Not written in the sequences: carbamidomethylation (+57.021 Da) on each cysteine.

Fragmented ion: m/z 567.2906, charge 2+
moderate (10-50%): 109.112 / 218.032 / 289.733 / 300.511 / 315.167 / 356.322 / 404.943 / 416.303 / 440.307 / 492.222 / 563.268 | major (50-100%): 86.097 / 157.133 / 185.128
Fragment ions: [(157.13, "a2"), (86.10, "imm. L/I"), (185.13, "b2"), (492.22, "y4"), (563.27, "y5")]
Best hit: LAKEEAEESK
Est. probability: 0.90
Modified residues: none
Molecular formula: C47H80N12O20
Share of listed intensity explained: 66%
Bonds covered: 3 of 9
Source protein: Ras homolog family member Q (RHOQ, A0ABI7X400)
Protein's organism: Felis catus
Neutral mass: 1132.567 Da

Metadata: Origin (species): Felis catus. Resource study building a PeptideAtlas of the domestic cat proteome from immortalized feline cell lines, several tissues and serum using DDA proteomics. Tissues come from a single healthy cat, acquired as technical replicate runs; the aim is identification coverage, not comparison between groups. Experimental condition: material: brain tissue; health: healthy. The protein sample was treated with trypsin for digestion. Measured on Q Exactive HF (HCD).